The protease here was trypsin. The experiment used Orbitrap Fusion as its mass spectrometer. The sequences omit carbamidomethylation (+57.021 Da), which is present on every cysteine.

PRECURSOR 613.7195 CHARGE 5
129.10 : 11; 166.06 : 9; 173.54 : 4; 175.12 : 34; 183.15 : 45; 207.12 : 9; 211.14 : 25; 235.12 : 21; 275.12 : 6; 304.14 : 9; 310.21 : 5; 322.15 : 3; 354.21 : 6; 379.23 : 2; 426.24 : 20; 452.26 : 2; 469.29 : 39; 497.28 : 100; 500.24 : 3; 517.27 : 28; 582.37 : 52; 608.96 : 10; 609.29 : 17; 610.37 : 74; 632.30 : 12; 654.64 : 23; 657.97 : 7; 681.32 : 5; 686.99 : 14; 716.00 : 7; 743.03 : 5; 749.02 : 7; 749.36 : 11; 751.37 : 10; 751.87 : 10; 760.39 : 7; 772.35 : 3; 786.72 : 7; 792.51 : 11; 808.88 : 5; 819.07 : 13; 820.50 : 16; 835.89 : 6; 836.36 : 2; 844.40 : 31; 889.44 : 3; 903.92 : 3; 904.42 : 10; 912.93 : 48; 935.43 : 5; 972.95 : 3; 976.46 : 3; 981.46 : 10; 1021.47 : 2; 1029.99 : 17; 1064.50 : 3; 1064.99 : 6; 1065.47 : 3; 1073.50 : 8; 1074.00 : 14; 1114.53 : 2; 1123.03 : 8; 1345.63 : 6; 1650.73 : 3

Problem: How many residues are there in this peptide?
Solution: Number of residues: 28.

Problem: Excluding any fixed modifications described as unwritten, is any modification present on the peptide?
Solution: No, nothing to report.

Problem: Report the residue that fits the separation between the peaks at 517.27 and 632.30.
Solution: For a gap of 115.03, the match is aspartate (D), with residue mass 115.03.

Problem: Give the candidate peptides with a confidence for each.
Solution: RPTAAIPIVSPHHADRPANSSEKDNIDR [0.99]

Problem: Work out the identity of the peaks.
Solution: y1 (175.12) | int. IP-CO (183.15) | int. PH-CO (207.12) | int. IP (211.14) | int. PH (235.12) | int. HH (275.12) | int. SPH-H2O (304.14) | int. PIV (310.21) | int. SPH (322.15) | b7++ (354.21) | b4 (426.24) | a5 (469.29) | b5 (497.28) | y4-NH3 (500.24) | y4 (517.27) | a6 (582.37) | y16+++ (608.96) | y16+++ iso1 (609.29) | b6 (610.37) | y5 (632.30) | y17+++ (654.64) | y18+++ (686.99) | y19+++ (716.00) | y20+++ (749.02) | y20+++ iso1 (749.36) | y13++ (751.37) | y13++ iso1 (751.87) | y6 (760.39) | y21+++ (786.72) | a8 (792.51) | y14++ (808.88) | y22+++ (819.07) | b8 (820.50) | y15-NH3++ (835.89) | y15++ (844.40) | y7 (889.44) | y16-H2O++ (903.92) | y16-NH3++ (904.42) | y16++ (912.93) | y17-NH3++ (972.95) | y8 (976.46) | y17++ (981.46) | y18-NH3++ (1021.47) | y18++ (1029.99) | y19-H2O++ (1064.50) | y19-NH3++ (1064.99) | y19++ (1073.50) | y19++ iso1 (1074.00) | y20-NH3++ (1114.53) | y20++ (1123.03) | y12 (1345.63)

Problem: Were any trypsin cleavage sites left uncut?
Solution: No cut occurred after K23, so the count is 1.

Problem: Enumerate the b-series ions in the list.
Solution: b4, b5, b6, b7 and b8.

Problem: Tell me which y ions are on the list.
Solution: y1, y4, y5, y6, y7, y8, y12, y13, y14, y15, y16, y17, y18, y19, y20, y21 and y22.

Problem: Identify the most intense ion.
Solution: m/z 497.28 is labelled b5, which refers to the first 5 residues (RPTAA), charge 1+.